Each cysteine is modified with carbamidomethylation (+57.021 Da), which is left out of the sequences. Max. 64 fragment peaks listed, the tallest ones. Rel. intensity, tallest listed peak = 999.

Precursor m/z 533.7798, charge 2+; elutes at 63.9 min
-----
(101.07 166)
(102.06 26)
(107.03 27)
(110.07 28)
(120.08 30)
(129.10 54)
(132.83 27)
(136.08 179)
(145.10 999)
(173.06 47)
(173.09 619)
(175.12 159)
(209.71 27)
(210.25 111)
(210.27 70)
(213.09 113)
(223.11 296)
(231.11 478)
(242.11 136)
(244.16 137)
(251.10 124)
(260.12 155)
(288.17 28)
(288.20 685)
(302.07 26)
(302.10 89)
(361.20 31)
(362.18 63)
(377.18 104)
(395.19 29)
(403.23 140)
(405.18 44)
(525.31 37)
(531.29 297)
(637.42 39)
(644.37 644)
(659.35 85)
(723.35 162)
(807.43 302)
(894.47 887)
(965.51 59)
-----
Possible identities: {"TASYLQDLR": "firm"}
Calculated mass: 1065.5455 Da | Precursor error: -0.4 ppm | Backbone bonds with an ion: 8 of 8 | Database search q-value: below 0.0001 | Source protein: Chromosome partitioning protein (BSQ49_12305, A0A3Q8CAR7) | Location: 162-170 | Measured neutral mass: 1065.545 Da
Ions assigned:
a2 145.10
y7 894.47
y2 288.20
y5 644.37
b2 173.09
y6 807.43
y4 531.29
int(SY-CO) 223.11
Y immonium 136.08
Q immonium 101.07
y1 175.12
b3 260.12
y3 403.23
b3-H2O 242.11
int(SY) 251.10
y8 965.51
b4-H2O 405.18

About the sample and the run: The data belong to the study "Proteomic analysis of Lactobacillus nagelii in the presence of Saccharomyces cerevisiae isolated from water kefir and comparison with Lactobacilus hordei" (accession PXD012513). The sample: organism: Liquorilactobacillus hordei; strain: TMW 1.1822; material: whole culture cells; treatment: none (single culture); time: 10 hour; medium: water kefir medium. Protease for the digest: trypsin. Spectra were acquired by HCD fragmentation; the instrument was Q Exactive HF.